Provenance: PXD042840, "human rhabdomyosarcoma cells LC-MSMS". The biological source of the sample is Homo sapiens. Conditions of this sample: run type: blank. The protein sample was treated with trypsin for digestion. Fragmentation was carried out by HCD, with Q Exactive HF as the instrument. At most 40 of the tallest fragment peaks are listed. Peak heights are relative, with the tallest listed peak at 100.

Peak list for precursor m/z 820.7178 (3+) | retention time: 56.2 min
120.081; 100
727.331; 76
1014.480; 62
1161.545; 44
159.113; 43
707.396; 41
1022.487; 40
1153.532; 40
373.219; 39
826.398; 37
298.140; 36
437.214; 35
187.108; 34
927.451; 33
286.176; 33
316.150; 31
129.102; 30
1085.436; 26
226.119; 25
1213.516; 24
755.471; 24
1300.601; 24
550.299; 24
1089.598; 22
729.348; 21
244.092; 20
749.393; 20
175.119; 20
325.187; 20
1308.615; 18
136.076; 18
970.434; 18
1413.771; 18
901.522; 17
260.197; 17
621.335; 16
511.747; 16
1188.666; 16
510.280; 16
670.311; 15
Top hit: DALHLAQTNGMFFSTVGC[Carbamidomethyl]HPTR
Assignment confidence: fairly confident, 90%
Theoretical neutral mass: 2459.1474 Da
Precursor mass error: -6.4 ppm
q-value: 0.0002
Protein's organism: Homo sapiens
Precursor neutral mass: 2459.132 Da
Order not shown by the fragments: D1-H4, T8-M11, P20-T21
Fragment ions: 120.081 Imm-F, 727.331 y6, 1014.480 y9, 1161.545 y10, 373.219 y3, 826.398 y7, 437.214 b4, 927.451 y8, 550.299 b5, 749.393 b7, 175.119 y1, 1308.615 y11, 621.335 b6, 510.280 y4, 670.311 y5